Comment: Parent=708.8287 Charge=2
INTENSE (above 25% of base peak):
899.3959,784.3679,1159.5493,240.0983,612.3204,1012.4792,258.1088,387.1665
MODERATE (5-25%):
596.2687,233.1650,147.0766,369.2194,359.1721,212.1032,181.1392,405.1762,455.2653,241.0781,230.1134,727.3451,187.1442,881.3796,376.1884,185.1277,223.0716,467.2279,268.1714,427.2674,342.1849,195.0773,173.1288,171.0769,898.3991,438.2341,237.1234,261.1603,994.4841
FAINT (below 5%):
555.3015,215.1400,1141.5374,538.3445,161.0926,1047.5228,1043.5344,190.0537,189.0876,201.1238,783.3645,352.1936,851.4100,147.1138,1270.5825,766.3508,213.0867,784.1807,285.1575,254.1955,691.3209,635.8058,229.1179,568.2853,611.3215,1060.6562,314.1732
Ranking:
* EQFLDGDGWTSR(+6) | 0.99
Modified residues: a heavy SILAC label on R12; Formula: C55[13C]6H87N17O22; Monoisotopic mass: 1415.6413 Da; Bonds covered: 10 of 11; From protein: Calreticulin (CALR, P27797); Protein positions: 25-36; Protein's organism: Homo sapiens; Residues whose order the peaks leave open: E1-Q2
Fragment ions:
* 161.0926 = TS-CO internal
* 171.0769 = TS-H2O internal
* 181.1392 = y1
* 189.0876 = TS internal
* 201.1238 = LD-CO internal
* 229.1179 = LD internal
* 230.1134 = a2
* 233.1650 = FL-CO internal
* 240.0983 = b2-H2O
* 258.1088 = b2
* 261.1603 = FL internal
* 268.1714 = y2
* 352.1936 = y3-NH3
* 369.2194 = y3
* 376.1884 = FLD internal
* 387.1665 = b3-H2O
* 405.1762 = b3
* 555.3015 = y4
* 612.3204 = y5
* 727.3451 = y6
* 766.3508 = y7-H2O
* 784.3679 = y7
* 881.3796 = y8-H2O
* 899.3959 = y8
* 1012.4792 = y9
* 1141.5374 = y10-H2O
* 1159.5493 = y10
* 1270.5825 = y11-NH3

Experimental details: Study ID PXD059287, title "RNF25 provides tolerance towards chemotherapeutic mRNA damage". The biological source of the sample is Homo sapiens. The sample: strain: HAP1; material: cells; dose: 5 µM; time: 4 hours; extract: diGly (ubiquitin remnant) peptide enrichment. Digestion enzyme: trypsin. Mass spectrometer Q Exactive Plus, fragmentation HCD.